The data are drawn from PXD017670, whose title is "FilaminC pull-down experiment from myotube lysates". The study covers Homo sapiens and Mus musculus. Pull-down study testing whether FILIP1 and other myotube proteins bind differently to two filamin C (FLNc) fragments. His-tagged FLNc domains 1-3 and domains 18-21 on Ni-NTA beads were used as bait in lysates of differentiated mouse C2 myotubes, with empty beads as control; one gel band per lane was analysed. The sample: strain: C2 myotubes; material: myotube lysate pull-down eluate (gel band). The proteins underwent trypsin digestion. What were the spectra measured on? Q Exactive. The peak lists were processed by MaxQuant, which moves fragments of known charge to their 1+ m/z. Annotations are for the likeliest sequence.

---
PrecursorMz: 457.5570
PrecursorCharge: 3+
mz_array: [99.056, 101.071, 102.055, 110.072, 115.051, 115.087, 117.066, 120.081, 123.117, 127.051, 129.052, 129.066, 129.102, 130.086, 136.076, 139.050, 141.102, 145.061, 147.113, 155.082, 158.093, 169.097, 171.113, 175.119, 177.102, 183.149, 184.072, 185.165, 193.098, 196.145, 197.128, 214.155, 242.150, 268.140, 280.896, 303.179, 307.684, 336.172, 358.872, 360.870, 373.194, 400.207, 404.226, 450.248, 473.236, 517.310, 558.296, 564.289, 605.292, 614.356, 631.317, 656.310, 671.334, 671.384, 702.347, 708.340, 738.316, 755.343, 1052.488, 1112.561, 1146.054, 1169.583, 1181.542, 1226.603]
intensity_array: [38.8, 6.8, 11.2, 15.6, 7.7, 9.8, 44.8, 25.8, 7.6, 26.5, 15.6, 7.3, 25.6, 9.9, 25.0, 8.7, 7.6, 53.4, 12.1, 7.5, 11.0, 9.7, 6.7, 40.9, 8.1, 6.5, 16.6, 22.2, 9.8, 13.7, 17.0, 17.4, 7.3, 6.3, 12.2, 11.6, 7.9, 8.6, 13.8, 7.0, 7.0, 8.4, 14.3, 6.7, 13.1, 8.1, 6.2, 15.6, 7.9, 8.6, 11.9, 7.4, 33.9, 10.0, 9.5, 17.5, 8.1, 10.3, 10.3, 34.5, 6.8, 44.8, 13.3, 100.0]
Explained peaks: y1+ = 175.119 | y2+ = 303.179 | y3+ = 450.248 | y5+ = 564.289 | y7+ = 708.340 | y10+ = 1112.561 | y11+ = 1169.583 | y12+ = 1226.603 | b2+ = 145.061 | y1-NH3+ = 158.093 | y12-NH3++ = 605.292 | b2-H2O+ = 127.051 | b3-H2O+ = 184.072 | a2+ = 117.066 | internal GG = 115.051 | immonium Q = 101.071 | immonium F = 120.081 | immonium Y = 136.076
First choice: GSGGGYR[Dimethyl]GSGGFQR
Probability correct: 85%
Chemical formula: C57H87N21O19; Matched intensity: 48%; Cleavages seen: 8 of 13; From protein: ATP-dependent RNA helicase A (Dhx9, O70133); Precursor neutral mass: 1369.649 Da; Order taken from the database: G1-S2, G5-R7, G8-S9